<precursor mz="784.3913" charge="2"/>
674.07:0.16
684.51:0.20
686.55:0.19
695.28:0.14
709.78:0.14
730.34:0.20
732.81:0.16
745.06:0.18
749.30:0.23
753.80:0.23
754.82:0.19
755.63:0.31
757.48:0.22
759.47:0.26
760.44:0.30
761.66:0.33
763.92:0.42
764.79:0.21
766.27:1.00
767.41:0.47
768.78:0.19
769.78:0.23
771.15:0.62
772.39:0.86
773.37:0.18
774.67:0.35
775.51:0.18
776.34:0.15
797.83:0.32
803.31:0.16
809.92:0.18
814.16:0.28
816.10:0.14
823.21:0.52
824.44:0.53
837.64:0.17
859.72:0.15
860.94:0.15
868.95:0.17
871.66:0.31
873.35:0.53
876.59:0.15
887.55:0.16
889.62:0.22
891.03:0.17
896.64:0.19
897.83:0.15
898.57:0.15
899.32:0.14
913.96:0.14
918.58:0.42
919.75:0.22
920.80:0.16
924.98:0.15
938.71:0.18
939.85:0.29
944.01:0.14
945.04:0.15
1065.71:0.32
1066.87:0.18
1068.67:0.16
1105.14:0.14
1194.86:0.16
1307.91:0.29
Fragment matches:
* 684.51 = y6
* 918.58 = y8
* 919.75 = y8 M+1
* 1065.71 = y9
* 1066.87 = y9 M+1
* 1194.86 = y10
* 1307.91 = y11
Peptide candidates:
- FLLEFFSFDSTSK: 0.90
Modified residues: none | Molecular formula: C76H106N14O22 | Precursor mass error: +4.7 ppm | Explained intensity: 11%

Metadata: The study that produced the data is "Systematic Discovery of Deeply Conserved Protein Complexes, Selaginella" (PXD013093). The sample was obtained from Selaginella moellendorffii. Conditions of this sample: run type: fraction series; material: green tissue; extract: native protein extract, size exclusion chromatography; fraction: SEC fraction 05. The digest was prepared with trypsin. Analysis was carried out on Orbitrap Fusion Lumos. Fragment m/z values are accurate only to about 0.5.